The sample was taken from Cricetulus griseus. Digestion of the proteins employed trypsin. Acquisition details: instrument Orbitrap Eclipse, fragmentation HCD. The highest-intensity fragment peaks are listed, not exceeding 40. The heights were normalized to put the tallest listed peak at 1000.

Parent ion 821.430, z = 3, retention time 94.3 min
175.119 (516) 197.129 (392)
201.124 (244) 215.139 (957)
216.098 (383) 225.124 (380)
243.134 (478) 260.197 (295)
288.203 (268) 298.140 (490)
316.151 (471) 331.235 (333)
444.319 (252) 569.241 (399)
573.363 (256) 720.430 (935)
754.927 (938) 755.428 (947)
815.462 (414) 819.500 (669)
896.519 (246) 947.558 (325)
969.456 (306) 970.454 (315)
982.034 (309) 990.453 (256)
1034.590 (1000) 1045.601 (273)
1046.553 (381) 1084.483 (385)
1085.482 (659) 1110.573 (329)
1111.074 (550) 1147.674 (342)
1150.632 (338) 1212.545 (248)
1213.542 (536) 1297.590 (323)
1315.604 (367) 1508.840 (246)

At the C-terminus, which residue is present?
It is lysine (K).

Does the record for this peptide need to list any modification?
The answer is no.

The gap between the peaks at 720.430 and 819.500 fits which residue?
The gap equals 99.070 and corresponds to valine (V), which has a residue mass of 99.068.

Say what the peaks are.
260.197 = y2 | 331.235 = y3 | 444.319 = y4 | 573.363 = y5 | 720.430 = y6 | 819.500 = y7 | 947.558 = y8 | 1034.590 = y9 | 1147.674 = y10 | 1110.573 = y19++ | 243.134 = b2 | 1315.604 = b11 | 225.124 = b2-H2O | 1297.590 = b11-H2O | 215.139 = a2 | 201.124 = IS internal | 216.098 = SQ internal | 1111.074 = y19++ M+1

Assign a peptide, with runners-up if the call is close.
ELEEENLNKSEISQVFEIALK (0.99)